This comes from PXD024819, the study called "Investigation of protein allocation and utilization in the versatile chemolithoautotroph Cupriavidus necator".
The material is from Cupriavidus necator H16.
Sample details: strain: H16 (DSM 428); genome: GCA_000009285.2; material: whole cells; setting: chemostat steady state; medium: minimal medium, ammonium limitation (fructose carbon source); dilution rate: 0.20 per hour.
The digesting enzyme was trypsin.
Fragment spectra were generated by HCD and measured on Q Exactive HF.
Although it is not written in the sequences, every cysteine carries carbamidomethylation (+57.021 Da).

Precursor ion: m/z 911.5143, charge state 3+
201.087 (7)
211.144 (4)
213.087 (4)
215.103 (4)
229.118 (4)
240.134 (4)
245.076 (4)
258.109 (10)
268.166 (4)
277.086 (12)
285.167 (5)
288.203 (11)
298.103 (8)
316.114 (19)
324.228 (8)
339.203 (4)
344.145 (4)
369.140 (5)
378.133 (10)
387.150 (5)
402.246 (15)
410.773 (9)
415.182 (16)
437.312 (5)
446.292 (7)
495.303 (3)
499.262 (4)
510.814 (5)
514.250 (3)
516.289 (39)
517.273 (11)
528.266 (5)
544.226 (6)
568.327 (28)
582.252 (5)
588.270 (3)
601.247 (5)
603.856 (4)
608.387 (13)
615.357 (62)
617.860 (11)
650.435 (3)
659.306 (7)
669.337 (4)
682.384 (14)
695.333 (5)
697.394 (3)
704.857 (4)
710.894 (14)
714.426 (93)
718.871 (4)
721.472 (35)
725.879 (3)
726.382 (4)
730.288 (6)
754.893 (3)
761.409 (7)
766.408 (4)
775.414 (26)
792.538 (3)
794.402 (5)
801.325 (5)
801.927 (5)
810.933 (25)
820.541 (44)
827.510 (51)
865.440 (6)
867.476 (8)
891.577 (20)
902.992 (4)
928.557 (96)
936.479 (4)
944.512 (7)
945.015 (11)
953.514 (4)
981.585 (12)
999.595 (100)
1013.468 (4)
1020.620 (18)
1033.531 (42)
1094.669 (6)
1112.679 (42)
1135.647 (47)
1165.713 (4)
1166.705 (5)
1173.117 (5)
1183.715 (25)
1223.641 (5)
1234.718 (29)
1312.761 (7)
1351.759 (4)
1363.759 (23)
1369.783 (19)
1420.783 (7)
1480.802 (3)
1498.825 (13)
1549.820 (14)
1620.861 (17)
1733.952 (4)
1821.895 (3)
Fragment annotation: 201.09 = internal AE | 211.14 = internal PL | 215.10 = internal DV | 229.12 = internal VE | 245.08 = internal ED | 258.11 = internal GEA | 285.17 = b3 | 288.20 = y2 | 298.10 = internal AED-H2O | 316.11 = internal AED | 324.23 = internal PLL | 344.15 = internal EDV | 387.15 = internal EGEA | 402.25 = y3 | 410.77 = b8++ | 415.18 = internal VAED | 437.31 = internal PLLI | 446.29 = b9++ | 495.30 = b5 | 499.26 = y4-NH3 | 510.81 = b10++ | 516.29 = y4 | 568.33 = b11++ | 608.39 = b6 | 615.36 = y5 | 617.86 = b12++ | 682.38 = b13++ | 697.39 = y6-NH3 | 710.89 = b14++ | 714.43 = y6 | 721.47 = b7 | 766.41 = b15-H2O++ | 775.41 = b15++ | 801.93 = b16-H2O++ | 810.93 = b16++ | 820.54 = b8 | 827.51 = y7 | 867.48 = b17++ | 891.58 = b9 | 902.99 = b18++ | 928.56 = y8 | 944.51 = b19-H2O++ | 945.02 = b19-H2O++ M+1 | 953.51 = b19++ | 981.59 = y9-H2O | 999.60 = y9 | 1020.62 = b10 | 1094.67 = y10-H2O | 1112.68 = y10 | 1135.65 = b11 | 1165.71 = y11-H2O | 1183.72 = y11 | 1234.72 = b12 | 1312.76 = y12 | 1351.76 = y13-H2O | 1363.76 = b13 | 1369.78 = y13 | 1420.78 = b14 | 1480.80 = y14-H2O | 1498.83 = y14 | 1549.82 = b15 | 1620.86 = b16 | 1733.95 = b17
Putative peptide: AGRPLLIVAEDVEGEALATLVVNNIR (high)
Mods: none
Molecular formula: C120H206N34O38
Monoisotopic mass: 2731.5232 Da
Precursor mass error: -0.8 ppm
Share of listed intensity explained: 84%
Backbone bonds with an ion: 21 of 25
Protein: Chaperonin GroEL (groEL, Q0KDR7)
Organism: Cupriavidus necator
Measured neutral mass: 2731.521 Da